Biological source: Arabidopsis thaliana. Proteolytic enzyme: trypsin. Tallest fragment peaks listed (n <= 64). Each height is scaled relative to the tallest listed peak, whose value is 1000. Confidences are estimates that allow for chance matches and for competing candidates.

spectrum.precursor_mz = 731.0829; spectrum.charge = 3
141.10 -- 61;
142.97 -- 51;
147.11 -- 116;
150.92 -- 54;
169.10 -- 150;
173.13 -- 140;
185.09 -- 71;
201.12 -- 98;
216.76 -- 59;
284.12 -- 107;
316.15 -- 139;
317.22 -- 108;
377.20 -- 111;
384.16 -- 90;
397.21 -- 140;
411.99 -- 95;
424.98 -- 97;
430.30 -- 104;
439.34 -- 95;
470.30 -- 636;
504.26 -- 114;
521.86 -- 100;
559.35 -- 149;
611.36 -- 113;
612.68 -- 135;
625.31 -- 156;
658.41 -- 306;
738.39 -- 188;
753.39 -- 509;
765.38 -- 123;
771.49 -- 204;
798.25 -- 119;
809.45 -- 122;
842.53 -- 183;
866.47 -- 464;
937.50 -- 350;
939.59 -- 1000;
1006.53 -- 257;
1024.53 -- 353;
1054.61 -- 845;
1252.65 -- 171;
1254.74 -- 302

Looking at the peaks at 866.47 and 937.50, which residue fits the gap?
gap=71.03; residue=alanine (A); residue mass=71.04

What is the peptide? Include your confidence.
{"KLQDPNGLASIDPALVELAVK": "near certain"}

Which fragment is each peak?
141.10: internal PA-CO, 147.11: y1, 169.10: internal PA, 173.13: internal SI-CO, 201.12: internal SI, 284.12: internal DPA, 316.15: internal SID, 317.22: y3, 377.20: b7++, 397.21: internal IDPA, 430.30: y4, 470.30: y9++, 504.26: b10-NH3++, 559.35: y5, 658.41: y6, 753.39: b7, 771.49: y7, 842.53: y8, 866.47: b8, 937.50: b9, 939.59: y9, 1006.53: b10-H2O, 1024.53: b10, 1054.61: y10, 1252.65: b12, 1254.74: y12

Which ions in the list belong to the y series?
y1, y3, y4, y5, y6, y7, y8, y9, y10 and y12.

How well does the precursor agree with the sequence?
From the calculated m/z, 731.0826, an error of +0.4 ppm follows.

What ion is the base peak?
m/z 939.59: y9, the last 9 residues (PALVELAVK), charge 1+.

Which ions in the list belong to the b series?
b7, b8, b9, b10 and b12.